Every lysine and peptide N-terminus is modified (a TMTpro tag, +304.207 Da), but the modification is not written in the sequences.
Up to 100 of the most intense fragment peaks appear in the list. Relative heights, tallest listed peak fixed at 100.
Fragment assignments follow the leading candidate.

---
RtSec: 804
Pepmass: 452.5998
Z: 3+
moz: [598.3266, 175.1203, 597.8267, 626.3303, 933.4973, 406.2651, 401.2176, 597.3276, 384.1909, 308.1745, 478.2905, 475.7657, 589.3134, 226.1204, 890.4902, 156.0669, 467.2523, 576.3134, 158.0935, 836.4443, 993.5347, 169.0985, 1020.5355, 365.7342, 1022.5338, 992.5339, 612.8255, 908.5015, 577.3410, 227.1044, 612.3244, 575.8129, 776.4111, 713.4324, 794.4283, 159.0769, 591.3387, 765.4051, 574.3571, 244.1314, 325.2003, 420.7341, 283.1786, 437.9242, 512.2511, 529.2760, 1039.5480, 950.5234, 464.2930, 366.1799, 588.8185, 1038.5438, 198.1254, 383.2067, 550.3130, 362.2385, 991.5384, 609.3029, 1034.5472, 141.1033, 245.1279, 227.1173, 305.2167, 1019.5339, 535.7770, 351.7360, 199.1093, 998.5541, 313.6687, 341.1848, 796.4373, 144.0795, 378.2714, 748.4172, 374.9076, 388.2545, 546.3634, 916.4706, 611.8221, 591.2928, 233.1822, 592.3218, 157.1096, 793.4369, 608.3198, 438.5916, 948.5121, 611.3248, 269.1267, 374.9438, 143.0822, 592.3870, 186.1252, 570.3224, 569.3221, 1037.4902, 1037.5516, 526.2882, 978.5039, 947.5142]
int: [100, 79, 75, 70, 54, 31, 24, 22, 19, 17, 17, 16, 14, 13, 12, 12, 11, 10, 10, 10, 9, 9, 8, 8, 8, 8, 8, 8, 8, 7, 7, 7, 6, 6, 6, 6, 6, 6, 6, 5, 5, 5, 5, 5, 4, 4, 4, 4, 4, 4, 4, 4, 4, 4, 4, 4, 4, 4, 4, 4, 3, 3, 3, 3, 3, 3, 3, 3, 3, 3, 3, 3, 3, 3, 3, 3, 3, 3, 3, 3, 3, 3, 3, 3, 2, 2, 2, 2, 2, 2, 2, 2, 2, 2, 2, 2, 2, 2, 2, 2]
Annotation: y1 (175.1203); y3 (401.2176); y4 (529.2760); y5 (626.3303); y5 2+ (313.6687); y8 (950.5234); y8 2+ (475.7657); b1 (406.2651); b3 (574.3571); b4 2+ (365.7342); b6 2+ (478.2905); b8 2+ (591.3387); y1-H2O (157.1096); y1-NH3 (158.0935); y3-H2O (383.2067); y3-NH3 (384.1909); y4-NH3 (512.2511); y5-H2O (608.3198); y5-NH3 (609.3029); y6-NH3 (765.4051); y7-NH3 (836.4443); y8-NH3 (933.4973); y8-NH3 2+ (467.2523); b4-NH3 (713.4324); a1 (378.2714); a3 (546.3634); int(PA-CO) (141.1033); int(PA) (169.0985); int(PQ-CO) (198.1254); int(PE-CO) (199.1093); int(PQ) (226.1204); int(PE) (227.1044); int(PAR) (325.2003); int(PARPQ) (550.3130); cleaved tag (305.2167)
Leading candidate: TPARPQPER
Reliability: very strong
Error: +9.9 ppm | Share of listed intensity explained: 48% | Bond coverage: 6 of 8 | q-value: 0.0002 | Protein: H1.10 linker histone (H1f10, A0A991ENW0) | Position in protein: 198-206 | Species: Mus musculus | Observed mass: 1354.778 Da | Residues the ladder does not order: P2-A3, P7-E8

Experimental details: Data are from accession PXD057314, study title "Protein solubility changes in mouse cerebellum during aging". Organism: Mus musculus. Recorded for this sample: run type: fraction series; material: cerebellum; fraction: 42. Digestion: trypsin. Peptides were fragmented with HCD and the spectra were recorded on Orbitrap Exploris 480.